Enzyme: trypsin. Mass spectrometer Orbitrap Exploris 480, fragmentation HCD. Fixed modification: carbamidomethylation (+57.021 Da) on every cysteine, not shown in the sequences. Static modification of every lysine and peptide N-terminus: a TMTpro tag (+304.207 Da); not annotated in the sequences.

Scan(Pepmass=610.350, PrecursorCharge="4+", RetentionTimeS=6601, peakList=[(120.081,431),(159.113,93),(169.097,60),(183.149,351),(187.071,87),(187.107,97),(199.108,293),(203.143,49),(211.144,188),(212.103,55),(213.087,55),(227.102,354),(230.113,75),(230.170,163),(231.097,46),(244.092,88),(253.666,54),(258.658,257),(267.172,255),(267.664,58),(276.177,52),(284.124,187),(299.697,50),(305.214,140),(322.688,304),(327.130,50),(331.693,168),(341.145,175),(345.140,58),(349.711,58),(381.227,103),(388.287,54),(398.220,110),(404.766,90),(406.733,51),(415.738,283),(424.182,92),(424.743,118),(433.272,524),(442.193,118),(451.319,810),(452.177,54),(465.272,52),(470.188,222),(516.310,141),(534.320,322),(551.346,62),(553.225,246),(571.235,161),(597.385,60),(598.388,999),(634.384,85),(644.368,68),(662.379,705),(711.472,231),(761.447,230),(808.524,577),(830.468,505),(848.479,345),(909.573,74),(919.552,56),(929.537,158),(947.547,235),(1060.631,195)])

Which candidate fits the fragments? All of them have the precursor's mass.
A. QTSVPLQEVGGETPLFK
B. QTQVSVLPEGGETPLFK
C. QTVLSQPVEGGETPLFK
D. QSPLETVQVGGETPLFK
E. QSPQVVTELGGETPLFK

B; QTQVSVLPEGGETPLFK.

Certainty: very strong, 99%
Fragment matches:
120.081 Imm-F
159.113 internal VS-CO
169.097 internal VS-H2O
183.149 internal LP-CO
187.071 internal EG
187.107 internal VS
199.108 internal TP
211.144 internal LP
212.103 internal TQ-H2O
213.087 internal ET-H2O
227.102 internal PE
230.113 internal TQ
231.097 internal ET
244.092 internal EGG
284.124 internal PEG
299.697 y2²⁺
305.214 tag ion
341.145 internal PEGG
345.140 internal GGET
404.766 y4²⁺
433.272 b1
451.319 y1
470.188 internal PEGGE
516.310 b2-H2O
534.320 b2
571.235 internal PEGGET
598.388 y2
634.384 a3
644.368 b3-H2O
662.379 b3
711.472 y3
761.447 b4
808.524 y4
830.468 b5-H2O
848.479 b5
909.573 y5
919.552 a6
929.537 b6-H2O
947.547 b6
1060.631 b7